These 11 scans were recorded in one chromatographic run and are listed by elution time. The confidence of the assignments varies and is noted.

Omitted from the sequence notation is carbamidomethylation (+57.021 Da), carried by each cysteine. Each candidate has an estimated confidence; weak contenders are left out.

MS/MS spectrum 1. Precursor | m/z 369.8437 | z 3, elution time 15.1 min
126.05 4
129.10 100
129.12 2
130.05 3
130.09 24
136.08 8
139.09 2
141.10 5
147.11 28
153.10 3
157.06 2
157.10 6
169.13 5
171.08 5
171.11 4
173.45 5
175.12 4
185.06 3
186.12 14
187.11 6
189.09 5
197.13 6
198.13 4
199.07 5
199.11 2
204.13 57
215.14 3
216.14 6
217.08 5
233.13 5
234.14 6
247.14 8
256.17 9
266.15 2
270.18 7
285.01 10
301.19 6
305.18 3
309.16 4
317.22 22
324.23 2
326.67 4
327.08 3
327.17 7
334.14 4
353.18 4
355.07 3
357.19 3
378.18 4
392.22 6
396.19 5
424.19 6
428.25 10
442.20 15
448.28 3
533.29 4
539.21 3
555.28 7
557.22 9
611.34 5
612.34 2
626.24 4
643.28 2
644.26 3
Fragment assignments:
- y1 +K, 147.11
- y2 +G, 204.13
- y3 +L, 317.22
- y5 +SE, 533.29
- b2 +ES, 217.08
- y1-H2O, 129.10
- y1-NH3, 130.09
- y2-H2O, 186.12
- y2-NH3, 187.11
- y4-H2O, 428.25
- b2-H2O, 199.07
- b3-H2O, 327.17
- b4-H2O, 442.20
- b5-H2O, 557.22
- b6-H2O, 644.26
- a2, 189.09
Putative peptide: ESKN[Deamidated]DSELGK, confident
Modified residues: deamidation on N4; Bond coverage: 5 of 9; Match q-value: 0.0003; Protein match: Phosphoglycerate kinase (pgk, Q8RFN7); Residues: 127-136

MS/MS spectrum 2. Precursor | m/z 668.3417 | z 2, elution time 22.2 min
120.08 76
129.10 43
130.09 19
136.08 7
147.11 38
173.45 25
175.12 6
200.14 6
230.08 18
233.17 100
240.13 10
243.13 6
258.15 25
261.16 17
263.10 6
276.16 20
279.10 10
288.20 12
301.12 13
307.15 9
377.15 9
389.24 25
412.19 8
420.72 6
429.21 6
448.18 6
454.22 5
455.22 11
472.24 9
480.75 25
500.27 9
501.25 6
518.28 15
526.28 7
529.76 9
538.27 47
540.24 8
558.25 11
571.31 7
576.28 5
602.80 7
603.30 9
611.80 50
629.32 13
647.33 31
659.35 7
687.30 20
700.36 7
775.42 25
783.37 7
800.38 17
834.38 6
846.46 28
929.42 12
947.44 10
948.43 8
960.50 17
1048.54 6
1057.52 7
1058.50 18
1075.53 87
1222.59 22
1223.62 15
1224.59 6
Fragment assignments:
- y1 +K, 147.11
- y2 +E, 276.16
- y3 +L, 389.24
- y4 +E, 518.28
- y5 +E, 647.33
- y6 +K, 775.42
- y7 +A, 846.46
- y8 +N, 960.50
- y8^2, 480.75
- y9 +N[Deamidated], 1075.53
- y9^2, 538.27
- y10 +F, 1222.59
- y10^2, 611.80
- b2 +IF, 261.16
- b8, 947.44
- y1-H2O, 129.10
- y1-NH3, 130.09
- y2-H2O, 258.15
- y4-H2O, 500.27
- y4-NH3, 501.25
- y5-H2O, 629.32
- y8-NH3^2, 472.24
- y9-H2O, 1057.52
- y9-NH3, 1058.50
- y9-NH3^2, 529.76
- y10-H2O^2, 602.80
- a2, 233.17
- internal-AK, 200.14
- internal-N[Deamidated]N, 230.08
- internal-EL, 243.13
- internal-FN[Deamidated], 263.10
- internal-N[Deamidated]NA, 301.12
- internal-FN[Deamidated]N, 377.15
- internal-FN[Deamidated]NA, 448.18
- F immonium, 120.08
- y10-H2O^2 isotope, 603.30
Putative peptide: IFN[Deamidated]NAKEELEK, confident
Modified residues: deamidation on N3; Bond coverage: 10 of 10; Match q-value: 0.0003; Protein match: 2-hydroxyglutaryl-CoA dehydratase D-component (hgdB, D5RC19); Residues: 142-152

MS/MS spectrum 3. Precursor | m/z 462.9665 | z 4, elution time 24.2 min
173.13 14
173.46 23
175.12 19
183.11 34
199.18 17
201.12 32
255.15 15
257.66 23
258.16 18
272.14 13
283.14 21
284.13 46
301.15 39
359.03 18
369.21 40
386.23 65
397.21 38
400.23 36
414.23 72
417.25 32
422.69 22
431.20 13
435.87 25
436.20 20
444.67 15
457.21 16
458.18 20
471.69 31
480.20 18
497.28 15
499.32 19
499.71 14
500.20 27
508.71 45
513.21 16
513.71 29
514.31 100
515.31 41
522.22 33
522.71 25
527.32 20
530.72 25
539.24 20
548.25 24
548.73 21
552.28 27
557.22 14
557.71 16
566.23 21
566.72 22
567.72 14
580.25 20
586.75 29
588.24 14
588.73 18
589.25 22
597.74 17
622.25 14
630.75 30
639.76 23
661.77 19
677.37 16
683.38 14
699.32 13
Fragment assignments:
- y4, 514.31
- y4^2, 257.66
- y5 +Y, 677.37
- y6^2 +E[Cation:Ca], 422.69
- y7^2 +D, 480.20
- y8^2 +T, 530.72
- y9^2 +D, 588.24
- y10^2 +F, 661.77
- b3 +KGD, 301.15
- b4 +I, 414.23
- b5 +I, 527.32
- b10^2, 586.75
- y4-NH3, 497.28
- y7-NH3^2, 471.69
- b3-H2O, 283.14
- b3-NH3, 284.13
- b4-NH3, 397.21
Putative peptide: KGDIIFDTDEYPNRK + a calcium ion in place of two protons (+37.947 Da) (site open), fairly confident
Protein match: Acetyl-CoA C-acetyltransferase (atoB, D5RE94); Residues: 209-223

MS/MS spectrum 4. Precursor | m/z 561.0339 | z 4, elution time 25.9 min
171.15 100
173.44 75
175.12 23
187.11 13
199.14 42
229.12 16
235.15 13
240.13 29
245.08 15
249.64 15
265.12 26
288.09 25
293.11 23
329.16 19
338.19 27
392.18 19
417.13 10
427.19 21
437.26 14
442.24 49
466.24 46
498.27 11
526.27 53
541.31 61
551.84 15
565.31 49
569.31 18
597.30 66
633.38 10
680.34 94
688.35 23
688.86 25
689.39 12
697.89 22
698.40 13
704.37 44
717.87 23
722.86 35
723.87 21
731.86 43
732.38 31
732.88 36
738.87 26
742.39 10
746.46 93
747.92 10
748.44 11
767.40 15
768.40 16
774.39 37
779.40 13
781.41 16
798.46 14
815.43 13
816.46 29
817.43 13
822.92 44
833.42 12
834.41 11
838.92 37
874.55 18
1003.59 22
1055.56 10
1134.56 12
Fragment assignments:
- y1 +R, 175.12
- y2 +Y, 338.19
- y3 +Q, 466.24
- y4 +V, 565.31
- y5 +D, 680.34
- y6 +V, 779.40
- y10, 1134.56
- y12^2 +WR, 738.87
- y13^2 +A, 774.39
- y14^2 +P, 822.92
- b3 +[Delta:H(2)C(2)]-DRE, 427.19
- b4 +V, 526.27
- b5 +A, 597.30
- b12^2, 688.35
- b13^2 +S, 731.86
- b14^2 +V, 781.41
- b15^2 +D, 838.92
- b13-H2O^2, 722.86
- internal-APA, 240.13
Putative peptide: [Delta:H(2)C(2)]-DREVAPAWRPNGSVDVQYR, leaning

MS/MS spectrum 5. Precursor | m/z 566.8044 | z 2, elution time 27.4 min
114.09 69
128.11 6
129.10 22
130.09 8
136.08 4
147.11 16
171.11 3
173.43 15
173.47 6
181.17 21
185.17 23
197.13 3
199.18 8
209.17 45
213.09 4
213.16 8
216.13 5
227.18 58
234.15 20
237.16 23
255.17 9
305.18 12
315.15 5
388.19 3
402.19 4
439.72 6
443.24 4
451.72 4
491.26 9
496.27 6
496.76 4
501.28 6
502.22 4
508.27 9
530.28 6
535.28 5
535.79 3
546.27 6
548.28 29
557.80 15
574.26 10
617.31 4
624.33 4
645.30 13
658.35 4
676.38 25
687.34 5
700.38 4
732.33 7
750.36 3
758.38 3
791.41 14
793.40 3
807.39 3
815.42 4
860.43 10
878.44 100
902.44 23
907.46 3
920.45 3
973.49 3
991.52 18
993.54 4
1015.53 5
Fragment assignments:
- y1 +K, 147.11
- y2 +S, 234.15
- y3 +A, 305.18
- y4 +W, 491.26
- y5 +G, 548.28
- y6 +K, 676.38
- y7 +D, 791.41
- y8 +S, 878.44
- y8^2, 439.72
- y9 +L, 991.52
- y9^2, 496.27
- b2 +[Acetyl]-VL, 255.17
- y1-H2O, 129.10
- y1-NH3, 130.09
- y2-H2O, 216.13
- y5-H2O, 530.28
- y8-H2O, 860.43
- b2-H2O, 237.16
- b6-H2O, 624.33
- a1, 114.09
- a2, 227.18
- parent-H2O^2, 557.80
- internal-GWA, 315.15
- internal-SDKG, 388.19
- internal-KGWA, 443.24
Putative peptide: [Acetyl]-VLSDKGWASK, fairly confident
Modified residues: acetylation on the N-terminus; Bond coverage: 9 of 9; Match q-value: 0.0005; Protein match: Elongation factor Tu (tuf, Q8R603); Residues: 35-44

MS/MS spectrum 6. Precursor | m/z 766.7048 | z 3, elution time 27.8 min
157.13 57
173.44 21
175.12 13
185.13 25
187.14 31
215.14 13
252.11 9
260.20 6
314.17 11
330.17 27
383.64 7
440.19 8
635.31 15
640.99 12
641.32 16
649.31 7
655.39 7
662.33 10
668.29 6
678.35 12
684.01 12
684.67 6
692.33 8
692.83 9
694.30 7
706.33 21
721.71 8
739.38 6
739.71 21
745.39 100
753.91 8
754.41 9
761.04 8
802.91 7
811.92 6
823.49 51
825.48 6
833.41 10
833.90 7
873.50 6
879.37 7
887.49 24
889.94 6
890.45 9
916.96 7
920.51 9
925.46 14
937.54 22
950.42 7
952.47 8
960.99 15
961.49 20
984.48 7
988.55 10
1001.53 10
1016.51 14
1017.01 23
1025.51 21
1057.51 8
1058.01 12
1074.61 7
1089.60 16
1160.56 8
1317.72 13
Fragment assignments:
- y1 +R, 175.12
- y8, 887.49
- y9 +N, 1001.53
- y18^3, 662.33
- y19^2 +E, 1057.51
- b2 +AI, 185.13
- b3 +E, 314.17
- b8, 879.37
- b9 +A, 950.42
- b11 +PL, 1160.56
- b12^2 +H, 649.31
- b13^2 +N, 706.33
- y6-CH4SO, 655.39
- y8-CH4SO, 823.49
- y9-CH4SO, 937.54
- y18-NH3^2, 984.48
- y19-CH4SO^2, 1025.51
- a2, 157.13
- parent-CH4SO^3, 745.39
- parent-NH3^3, 761.04
- y19^2 isotope, 1058.01
Putative peptide: AIEANNDLAPLHNPANLM[Oxidation]GIR + a potassium ion in place of a proton (+37.956 Da) (site open), tentative

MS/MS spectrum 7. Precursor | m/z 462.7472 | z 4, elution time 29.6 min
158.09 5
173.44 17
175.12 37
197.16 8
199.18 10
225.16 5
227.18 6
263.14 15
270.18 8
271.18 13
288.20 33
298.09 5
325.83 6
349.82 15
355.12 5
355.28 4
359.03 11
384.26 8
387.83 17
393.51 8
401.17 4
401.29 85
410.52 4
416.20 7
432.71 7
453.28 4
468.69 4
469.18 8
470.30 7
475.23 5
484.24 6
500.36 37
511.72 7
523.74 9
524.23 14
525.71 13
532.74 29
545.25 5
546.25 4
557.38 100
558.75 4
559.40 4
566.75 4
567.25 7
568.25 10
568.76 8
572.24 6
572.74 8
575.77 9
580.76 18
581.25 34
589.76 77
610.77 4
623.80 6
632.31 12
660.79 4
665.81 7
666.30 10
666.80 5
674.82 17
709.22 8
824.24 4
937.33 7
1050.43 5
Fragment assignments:
- y1 +R, 175.12
- y2 +L, 288.20
- y3 +L, 401.29
- y4 +V, 500.36
- y5 +G, 557.38
- b3 +KLL, 355.28
- b4 +D, 470.30
- b10^2, 532.74
- b11^2 +N, 589.76
- b13^2 +IG, 674.82
- y1-NH3, 158.09
- y2-NH3, 271.18
- y3-NH3, 384.26
- b2-NH3, 225.16
- b10-H2O^2, 523.74
- b10-NH3^2, 524.23
- b11-H2O^2, 580.76
- b11-NH3^2, 581.25
- b13-H2O^2, 665.81
- b13-NH3^2, 666.30
- internal-LL-CO, 199.18
- internal-LL, 227.18
- internal-IGV, 270.18
Putative peptide: KLLDQGQAGDNIGVLLR plus a calcium ion in place of two protons (+37.947 Da), site not determined, fairly confident
Protein match: Elongation factor Tu (tuf, Q8R603); Residues: 264-280

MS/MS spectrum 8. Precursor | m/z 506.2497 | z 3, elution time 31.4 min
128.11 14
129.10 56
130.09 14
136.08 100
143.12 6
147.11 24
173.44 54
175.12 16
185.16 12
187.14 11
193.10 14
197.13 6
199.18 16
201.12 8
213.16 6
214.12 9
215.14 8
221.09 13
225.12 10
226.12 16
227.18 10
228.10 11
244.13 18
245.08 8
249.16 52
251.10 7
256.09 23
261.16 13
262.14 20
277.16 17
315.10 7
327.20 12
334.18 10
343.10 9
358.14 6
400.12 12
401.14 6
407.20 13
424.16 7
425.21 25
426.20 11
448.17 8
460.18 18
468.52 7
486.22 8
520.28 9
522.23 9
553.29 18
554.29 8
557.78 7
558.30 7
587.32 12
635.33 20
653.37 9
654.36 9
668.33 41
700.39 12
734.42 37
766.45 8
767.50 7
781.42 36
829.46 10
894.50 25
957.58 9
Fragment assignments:
- y1 +K, 147.11
- y2 +D, 262.14
- y3 +Y, 425.21
- y4 +K, 553.29
- y4^2, 277.16
- y5 +D, 668.33
- y6 +I, 781.42
- y7 +L, 894.50
- y9^2 +GY, 557.78
- b2 +[Delta:H(2)C(2)]-ND, 256.09
- b4 +FG, 460.18
- y1-H2O, 129.10
- y1-NH3, 130.09
- y2-H2O, 244.13
- y3-H2O, 407.20
- y8-H2O^2, 520.28
- a2, 228.10
- internal-LI-CO, 199.18
- internal-LI, 227.18
- internal-GYL, 334.18
- Y immonium, 136.08
Putative peptide: [Delta:H(2)C(2)]-NDFGYLIDKYDK, tentative; [Delta:H(2)C(2)]-NDFGYIIDKYDK, tentative
Leucine and isoleucine cannot be told apart here.

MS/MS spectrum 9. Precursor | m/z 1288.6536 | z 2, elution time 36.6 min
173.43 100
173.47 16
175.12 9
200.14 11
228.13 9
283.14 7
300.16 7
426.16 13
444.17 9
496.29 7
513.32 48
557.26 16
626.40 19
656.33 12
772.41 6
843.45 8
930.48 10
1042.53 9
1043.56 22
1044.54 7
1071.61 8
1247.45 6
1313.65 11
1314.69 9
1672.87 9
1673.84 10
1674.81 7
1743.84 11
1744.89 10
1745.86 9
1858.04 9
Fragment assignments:
- y1 +R, 175.12
- y5, 513.32
- y6 +L, 626.40
- y11, 1071.61
- b5, 444.17
- b6 +L, 557.26
- b7 +V, 656.33
- y5-NH3, 496.29
- y18-CH4SO, 1672.87
- b5-H2O, 426.16
- internal-ADL, 300.16
Putative peptide: AGEADLVIAGGTESM[Oxidation]SGAGFILPGAIR, leaning; AGEAN[Deamidated]LVIAGGTESM[Oxidation]SGAGFILPGAIR, doubtful
More than one sequence is compatible with the scan.

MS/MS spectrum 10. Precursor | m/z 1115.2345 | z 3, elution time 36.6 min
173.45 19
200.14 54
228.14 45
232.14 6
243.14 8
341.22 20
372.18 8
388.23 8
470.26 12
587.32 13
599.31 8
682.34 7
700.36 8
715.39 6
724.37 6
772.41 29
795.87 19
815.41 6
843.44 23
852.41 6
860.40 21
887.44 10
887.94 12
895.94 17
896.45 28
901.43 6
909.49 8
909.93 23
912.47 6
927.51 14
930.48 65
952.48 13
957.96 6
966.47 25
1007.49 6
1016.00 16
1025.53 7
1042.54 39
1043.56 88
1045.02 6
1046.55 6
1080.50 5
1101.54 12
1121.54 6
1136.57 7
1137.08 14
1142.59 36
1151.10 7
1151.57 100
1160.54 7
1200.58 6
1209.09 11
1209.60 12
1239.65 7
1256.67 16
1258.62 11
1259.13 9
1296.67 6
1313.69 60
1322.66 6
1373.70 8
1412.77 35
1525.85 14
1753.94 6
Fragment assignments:
- y2 +GR, 232.14
- y4 +GV, 388.23
- y6 +AQ, 587.32
- y7 +Q, 715.39
- y8 +G, 772.41
- y9 +A, 843.44
- y10 +S, 930.48
- y11 +L, 1043.56
- y13 +NV, 1256.67
- y14 +G, 1313.69
- y15 +V, 1412.77
- y16 +I, 1525.85
- y18 +EV, 1753.94
- y24^2, 1209.09
- y25^2 +V, 1258.62
- y26^2 +K, 1322.66
- b2 +NI, 228.14
- b3 +L, 341.22
- b4 +E, 470.26
- b5 +E, 599.31
- b6 +T, 700.36
- b8 +KV, 927.51
- b9 +D[Cation:K], 1080.50
- b14^2, 795.87
- b15^2 +E, 860.40
- b16^2 +V, 909.93
- b17^2 +I, 966.47
- b18^2 +V, 1016.00
- b20^2 +GN, 1101.54
- y10-H2O, 912.47
- y11-H2O, 1025.53
- y13-NH3, 1239.65
- y14-NH3, 1296.67
- y24-NH3^2, 1200.58
- b6-H2O, 682.34
- b8-H2O, 909.49
- b10-NH3, 1160.54
- b16-NH3^2, 901.43
- b17-NH3^2, 957.96
- b18-NH3^2, 1007.49
- a2, 200.14
- internal-LE, 243.14
- internal-LEE, 372.18
Putative peptide: NILEETKVDPANIDEVIVGNVLSAGQAQGVGR with a potassium ion in place of a proton (+37.956 Da); the site is not settled, fairly confident
Protein match: Acetyl-CoA C-acetyltransferase (atoB, D5RE94); Residues: 36-67

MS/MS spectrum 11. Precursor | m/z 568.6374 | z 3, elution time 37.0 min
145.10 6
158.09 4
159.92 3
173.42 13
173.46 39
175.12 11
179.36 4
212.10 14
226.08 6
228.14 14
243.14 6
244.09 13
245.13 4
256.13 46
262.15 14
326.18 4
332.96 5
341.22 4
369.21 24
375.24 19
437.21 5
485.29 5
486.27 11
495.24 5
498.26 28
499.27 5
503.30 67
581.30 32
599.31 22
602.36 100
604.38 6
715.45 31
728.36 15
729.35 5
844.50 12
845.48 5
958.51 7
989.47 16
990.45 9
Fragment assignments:
- y1 +R, 175.12
- y2 +S, 262.15
- y3 +L, 375.24
- y4 +Q, 503.30
- y5 +V, 602.36
- y6 +L, 715.45
- y7 +E, 844.50
- b2 +[Delta:H(2)C(2)]-TQ, 256.13
- b3 +L, 369.21
- b4 +E, 498.26
- b5 +T, 599.31
- b8 +FNE, 989.47
- y1-NH3, 158.09
- y4-H2O, 485.29
- y4-NH3, 486.27
- y4-H2O^2, 243.14
- b5-H2O, 581.30
- b6-H2O, 728.36
- b6-NH3, 729.35
- a2, 228.14
- a3, 341.22
- internal-NE-H2O, 226.08
- internal-NE, 244.09
Putative peptide: [Delta:H(2)C(2)]-TQLETFNELVQLSR, fairly confident
Modified residues: an acetaldehyde adduct on the N-terminus; Bond coverage: 11 of 13; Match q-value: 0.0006; Protein match: 2-hydroxyglutaryl-CoA dehydratase D-component (hgdB, D5RC19); Residues: 368-381

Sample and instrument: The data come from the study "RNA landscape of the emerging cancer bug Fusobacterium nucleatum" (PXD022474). Material from Fusobacterium nucleatum subsp. nucleatum ATCC 23726 was analysed. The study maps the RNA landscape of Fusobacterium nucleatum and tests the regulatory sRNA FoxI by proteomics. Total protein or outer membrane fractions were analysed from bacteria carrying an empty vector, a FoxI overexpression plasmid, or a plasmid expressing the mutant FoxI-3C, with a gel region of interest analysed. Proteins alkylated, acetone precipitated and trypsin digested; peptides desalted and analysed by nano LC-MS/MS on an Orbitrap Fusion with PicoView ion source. The sample was digested using trypsin. Which instrument and fragmentation? Orbitrap Fusion and HCD.